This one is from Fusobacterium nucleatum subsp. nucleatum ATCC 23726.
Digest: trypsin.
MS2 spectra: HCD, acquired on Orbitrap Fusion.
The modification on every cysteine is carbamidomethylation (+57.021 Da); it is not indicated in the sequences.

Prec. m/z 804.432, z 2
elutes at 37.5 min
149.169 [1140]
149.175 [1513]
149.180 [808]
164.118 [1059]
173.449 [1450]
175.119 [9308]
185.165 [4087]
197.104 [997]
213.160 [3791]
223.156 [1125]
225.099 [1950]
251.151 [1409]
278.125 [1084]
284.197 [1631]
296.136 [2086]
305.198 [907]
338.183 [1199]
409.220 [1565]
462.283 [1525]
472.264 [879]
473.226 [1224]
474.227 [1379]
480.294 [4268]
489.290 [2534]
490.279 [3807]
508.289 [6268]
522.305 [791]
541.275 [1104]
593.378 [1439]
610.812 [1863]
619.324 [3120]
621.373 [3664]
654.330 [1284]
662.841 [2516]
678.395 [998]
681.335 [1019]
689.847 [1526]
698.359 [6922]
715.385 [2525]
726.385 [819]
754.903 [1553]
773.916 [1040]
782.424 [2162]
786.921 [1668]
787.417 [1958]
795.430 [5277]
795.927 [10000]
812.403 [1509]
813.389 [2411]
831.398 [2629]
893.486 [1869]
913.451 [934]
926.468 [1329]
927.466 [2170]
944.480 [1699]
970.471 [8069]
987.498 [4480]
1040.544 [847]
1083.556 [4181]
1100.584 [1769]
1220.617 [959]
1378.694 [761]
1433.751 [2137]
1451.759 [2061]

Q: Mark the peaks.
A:
175.119	y1
489.290	y4
715.385	y6
987.498	y9
1100.584	y10
619.324	y11++
662.841	y12++
698.359	y13++
754.903	y14++
213.160	b2
284.197	b3
508.289	b5
621.373	b6
678.395	b7
893.486	b9
610.812	b12++
1433.751	b14
472.264	y4-NH3
812.403	y7-NH3
913.451	y8-NH3
970.471	y9-NH3
1083.556	y10-NH3
654.330	y12-NH3++
1378.694	y13-NH3
689.847	y13-NH3++
490.279	b5-H2O
185.165	a2
480.294	a5
593.378	a6
795.430	prec-H2O++
795.927	prec-NH3++
197.104	internal SH-CO
223.156	internal HI-CO
225.099	internal SH
251.151	internal HI
278.125	internal ASH-H2O
296.136	internal ASH
338.183	internal SHI
409.220	internal IASH
541.275	internal PETGR

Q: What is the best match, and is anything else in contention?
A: VIASHIGTNPETGRR [0.99]

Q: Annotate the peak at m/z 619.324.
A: Assignment for m/z 619.324: y11++, i.e. the last 11 residues (HIGTNPETGRR), charge 2+.

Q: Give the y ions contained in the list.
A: y1, y4, y6, y9, y10, y11, y12, y13 and y14.

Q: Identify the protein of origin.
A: 3-oxoacid CoA-transferase, A subunit (ctfA, D5RCS0), residues 73 to 87.

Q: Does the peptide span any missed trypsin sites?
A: 1 altogether: after R14.